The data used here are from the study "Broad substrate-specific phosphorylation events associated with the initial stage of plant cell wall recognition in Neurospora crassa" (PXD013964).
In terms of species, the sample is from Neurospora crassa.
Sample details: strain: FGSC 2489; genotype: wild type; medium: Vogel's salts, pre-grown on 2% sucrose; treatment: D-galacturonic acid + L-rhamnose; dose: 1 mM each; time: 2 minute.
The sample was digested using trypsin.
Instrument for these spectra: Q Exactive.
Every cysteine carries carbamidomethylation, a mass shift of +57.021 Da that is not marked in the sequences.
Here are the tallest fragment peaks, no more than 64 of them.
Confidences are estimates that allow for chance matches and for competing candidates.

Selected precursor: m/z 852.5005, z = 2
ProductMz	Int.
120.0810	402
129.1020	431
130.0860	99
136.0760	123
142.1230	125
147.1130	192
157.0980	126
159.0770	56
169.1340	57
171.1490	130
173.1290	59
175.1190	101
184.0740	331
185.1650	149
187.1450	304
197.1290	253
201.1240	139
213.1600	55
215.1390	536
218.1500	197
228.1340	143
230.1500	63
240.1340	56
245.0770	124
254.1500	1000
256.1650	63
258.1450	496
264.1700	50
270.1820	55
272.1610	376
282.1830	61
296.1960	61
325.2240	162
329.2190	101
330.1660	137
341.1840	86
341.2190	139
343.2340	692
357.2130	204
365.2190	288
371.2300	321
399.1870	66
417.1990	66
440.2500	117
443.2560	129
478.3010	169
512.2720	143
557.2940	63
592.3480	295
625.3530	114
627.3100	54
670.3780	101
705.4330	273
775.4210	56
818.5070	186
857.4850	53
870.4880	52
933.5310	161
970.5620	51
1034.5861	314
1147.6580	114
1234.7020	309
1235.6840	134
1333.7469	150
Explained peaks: {"147.1130": "y1", "218.1500": "y2", "365.2190": "y3", "478.3010": "y4", "592.3480": "y5", "705.4330": "y6", "818.5070": "y7", "933.5310": "y8", "1034.5861": "y9", "1147.6580": "y10", "1234.7020": "y11", "215.1390": "b2", "272.1610": "b3", "371.2300": "b4", "129.1020": "y1-H2O", "130.0860": "y1-NH3", "201.1240": "y2-NH3", "197.1290": "b2-H2O", "254.1500": "b3-H2O", "187.1450": "a2", "343.2340": "a4", "157.0980": "internal GV", "159.0770": "internal TG", "228.1340": "internal LN", "240.1340": "internal TGV-H2O", "256.1650": "internal GVV", "258.1450": "internal TGV", "330.1660": "internal LTD", "341.2190": "internal ILN", "357.2130": "internal TGVV", "417.1990": "internal SLTD", "120.0810": "imm. F"}
What it could be: {"LTGVVSLTDILNLFAK": "confident"}
Calculated mass: 1702.9869 Da
Explained intensity: 73%
Bond coverage: 14 of 15
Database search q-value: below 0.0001
Observed mass: 1702.986 Da
Residues the ladder does not order: L1-T2